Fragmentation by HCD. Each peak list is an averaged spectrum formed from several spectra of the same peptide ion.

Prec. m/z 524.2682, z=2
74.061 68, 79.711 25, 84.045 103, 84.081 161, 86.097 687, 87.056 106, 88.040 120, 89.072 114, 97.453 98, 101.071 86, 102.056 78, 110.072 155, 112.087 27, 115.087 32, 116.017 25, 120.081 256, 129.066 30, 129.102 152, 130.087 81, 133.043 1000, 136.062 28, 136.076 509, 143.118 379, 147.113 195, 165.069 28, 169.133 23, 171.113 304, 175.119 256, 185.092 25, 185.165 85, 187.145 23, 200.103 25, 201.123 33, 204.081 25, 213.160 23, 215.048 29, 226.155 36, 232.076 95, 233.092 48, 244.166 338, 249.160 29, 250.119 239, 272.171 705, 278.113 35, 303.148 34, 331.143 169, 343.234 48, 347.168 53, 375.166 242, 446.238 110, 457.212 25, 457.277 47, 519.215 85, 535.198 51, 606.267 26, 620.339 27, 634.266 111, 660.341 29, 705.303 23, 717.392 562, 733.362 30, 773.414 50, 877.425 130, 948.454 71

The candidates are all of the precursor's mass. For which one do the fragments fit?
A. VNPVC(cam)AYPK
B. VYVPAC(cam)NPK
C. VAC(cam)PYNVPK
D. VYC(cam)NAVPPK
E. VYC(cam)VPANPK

Which one? C, VAC(cam)PYNVPK. Compare the matched b and y ions: 3 for A, 3 for B, 11 for C, 3 for D and 3 for E.

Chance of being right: 0.99
Assigned peaks:
y1 +K	147.113
y2 +P	244.166
y3 +V	343.234
y4 +N	457.277
y5 +Y	620.339
y6 +P	717.392
y7 +C(cam)	877.425
y8 +A	948.454
b2 +VA	171.113
b3 +C(cam)	331.143
b6 +PYN	705.303
y1-H2O	129.102
y1-NH3	130.087
y2-H2O	226.155
a2	143.118
a3	303.148
internal-PYN	375.166
internal-C(cam)PYN	535.198
immonium K-NH3	84.081
immonium N	87.056
immonium C(cam)	133.043
immonium Y	136.076